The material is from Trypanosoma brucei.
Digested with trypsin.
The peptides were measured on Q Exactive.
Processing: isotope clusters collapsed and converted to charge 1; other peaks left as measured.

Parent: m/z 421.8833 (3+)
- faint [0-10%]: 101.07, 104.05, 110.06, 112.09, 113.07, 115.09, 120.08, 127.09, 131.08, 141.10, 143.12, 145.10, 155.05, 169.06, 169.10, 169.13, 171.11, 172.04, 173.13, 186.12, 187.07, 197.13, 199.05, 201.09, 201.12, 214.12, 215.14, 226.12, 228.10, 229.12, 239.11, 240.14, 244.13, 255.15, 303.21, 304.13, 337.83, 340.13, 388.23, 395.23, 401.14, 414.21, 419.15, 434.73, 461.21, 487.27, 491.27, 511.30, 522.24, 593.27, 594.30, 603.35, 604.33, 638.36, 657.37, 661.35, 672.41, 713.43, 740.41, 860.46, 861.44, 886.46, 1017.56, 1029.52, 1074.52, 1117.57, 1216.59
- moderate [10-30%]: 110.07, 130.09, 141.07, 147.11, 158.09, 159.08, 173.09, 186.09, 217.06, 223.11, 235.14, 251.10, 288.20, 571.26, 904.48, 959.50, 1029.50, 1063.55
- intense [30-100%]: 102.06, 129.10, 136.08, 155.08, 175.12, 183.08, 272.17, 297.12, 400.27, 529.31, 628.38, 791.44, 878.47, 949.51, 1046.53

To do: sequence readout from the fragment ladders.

The precursor m/z of 421.8833 at charge 3+ translates to a neutral mass of 1262.628 Da.

Take water plus a proton (19.018) as the start and read the y series from the C-terminus:
y1 175.12: +156.10 = R
y2 272.17: +97.05 = P
y3 400.27: +128.10 = K
y4 529.31: +129.04 = E
y5 628.38: +99.07 = V
y6 791.44: +163.06 = Y
y7 878.47: +87.03 = S
y8 949.51: +71.04 = A
y9 1063.55: +114.04 = N
Intact peptide (MH+) less the final y ion: 200.09 = a gap that may be A + E (this step gives no order)

Together the steps give [200.09 Da]NASYVEKPR, with each open stretch written as its mass.

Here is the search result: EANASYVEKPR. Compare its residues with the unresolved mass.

200.09 = EA (calculated 200.080)
Peptide mass: 1262.626 Da (calculated).

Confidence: 99%
Ion assignments:
y(5)+	628.38
y(4)+	529.31
y(7)+	878.47
y(6)+	791.44
imm Y	136.08
y(9)-NH3+	1046.53
y(1)+	175.12
b(3)-H2O+	297.12
y(2)+	272.17
y(8)+	949.51
b(2)-H2O+	183.08
y(3)+	400.27
a(1)+	102.06
a(2)+	173.09
int. AN	186.09
y(1)-NH3+	158.09
y(9)+	1063.55
int. AS	159.08
int. AS-H2O	141.07
y(2)-NH3+	255.15
y(7)-H2O+	860.46
y(10)-NH3+	1117.57
b(2)+	201.09
int. VE-CO	201.12
y(4)-H2O+	511.30
int. AS-CO	131.08
int. VE	229.12
imm R-NH3	112.09